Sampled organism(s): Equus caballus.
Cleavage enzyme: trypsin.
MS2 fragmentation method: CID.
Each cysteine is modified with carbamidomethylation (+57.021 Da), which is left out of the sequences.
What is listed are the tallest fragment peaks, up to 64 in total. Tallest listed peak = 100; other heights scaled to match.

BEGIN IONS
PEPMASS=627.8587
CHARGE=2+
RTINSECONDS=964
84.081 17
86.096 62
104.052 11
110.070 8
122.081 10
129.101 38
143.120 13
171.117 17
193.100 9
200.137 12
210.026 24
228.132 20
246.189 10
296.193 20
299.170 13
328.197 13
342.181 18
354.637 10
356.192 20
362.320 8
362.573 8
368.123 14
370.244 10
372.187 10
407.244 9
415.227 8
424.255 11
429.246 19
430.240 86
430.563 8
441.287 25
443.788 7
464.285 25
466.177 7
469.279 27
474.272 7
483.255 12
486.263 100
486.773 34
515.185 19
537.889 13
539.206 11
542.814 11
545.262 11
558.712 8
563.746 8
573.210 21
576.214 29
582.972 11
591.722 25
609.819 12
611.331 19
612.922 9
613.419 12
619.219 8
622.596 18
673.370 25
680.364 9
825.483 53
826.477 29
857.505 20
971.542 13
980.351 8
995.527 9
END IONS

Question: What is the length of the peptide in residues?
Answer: Peptide length = 12 residues.

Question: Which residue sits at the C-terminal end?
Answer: Arginine [R].

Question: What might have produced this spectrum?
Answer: GIINAIKDPSAR
Confidence: 0.99

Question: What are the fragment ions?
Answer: immonium K-NH3 at 84.081; immonium L/I at 86.096; a(2) at 143.120; int. INA at 299.170; y(8)^2 at 429.246; y(4) at 430.240; b(5) at 469.279; y(9)^2 at 486.263; y(10)^2 at 542.814; y(5) at 545.262; y(6) at 673.370; b(8) at 825.483; y(9) at 971.542

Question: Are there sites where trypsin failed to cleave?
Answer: 1 found, after K7.

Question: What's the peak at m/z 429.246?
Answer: mz=429.246; ion=y(8)^2; description=the last 8 residues (AIKDPSAR), charge 2+

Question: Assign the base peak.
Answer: What appears at m/z 486.263 is y(9)^2, namely the last 9 residues (NAIKDPSAR), charge 2+.

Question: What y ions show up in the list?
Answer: y4, y5, y6, y8, y9 and y10.